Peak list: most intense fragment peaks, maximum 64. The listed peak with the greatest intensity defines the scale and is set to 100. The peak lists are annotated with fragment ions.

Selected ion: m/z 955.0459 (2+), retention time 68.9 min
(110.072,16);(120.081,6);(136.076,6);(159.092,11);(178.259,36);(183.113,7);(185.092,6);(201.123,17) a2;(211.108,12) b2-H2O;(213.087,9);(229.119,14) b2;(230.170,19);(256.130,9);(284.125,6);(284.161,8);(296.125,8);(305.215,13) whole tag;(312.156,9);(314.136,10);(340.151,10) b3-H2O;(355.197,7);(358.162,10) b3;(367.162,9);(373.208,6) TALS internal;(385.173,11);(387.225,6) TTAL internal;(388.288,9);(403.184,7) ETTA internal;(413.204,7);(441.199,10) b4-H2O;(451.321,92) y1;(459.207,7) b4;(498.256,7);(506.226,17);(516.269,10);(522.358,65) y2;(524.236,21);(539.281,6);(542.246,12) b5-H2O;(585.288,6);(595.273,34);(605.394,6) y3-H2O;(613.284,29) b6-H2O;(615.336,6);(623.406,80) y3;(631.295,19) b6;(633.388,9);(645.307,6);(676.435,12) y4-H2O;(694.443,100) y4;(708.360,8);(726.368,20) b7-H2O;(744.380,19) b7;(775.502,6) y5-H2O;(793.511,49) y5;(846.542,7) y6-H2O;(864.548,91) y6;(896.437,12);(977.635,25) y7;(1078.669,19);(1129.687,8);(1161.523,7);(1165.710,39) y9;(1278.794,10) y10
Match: EVETTALSTIAVATAK[TMTpro]
Confidence: 99%
Modified residues: a TMTpro tag on K16
Elemental formula: C77[13C]7H146N18[15N]2O29
Backbone bonds with an ion: 12 of 15
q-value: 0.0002
From protein: Titin (Ttn, A2ASS6)
Position in protein: 651-666
Protein's organism: Mus musculus
Precursor neutral mass: 1908.077 Da
Order not shown by the fragments: E1-V2, T5-A6, S8-T9

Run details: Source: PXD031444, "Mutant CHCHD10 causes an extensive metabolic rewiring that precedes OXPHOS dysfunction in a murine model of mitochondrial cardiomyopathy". The sample derives from Mus musculus. Conditions of this sample: material: heart. Digest: trypsin. For these measurements the instrument was Orbitrap Fusion Lumos and fragmentation was done by HCD.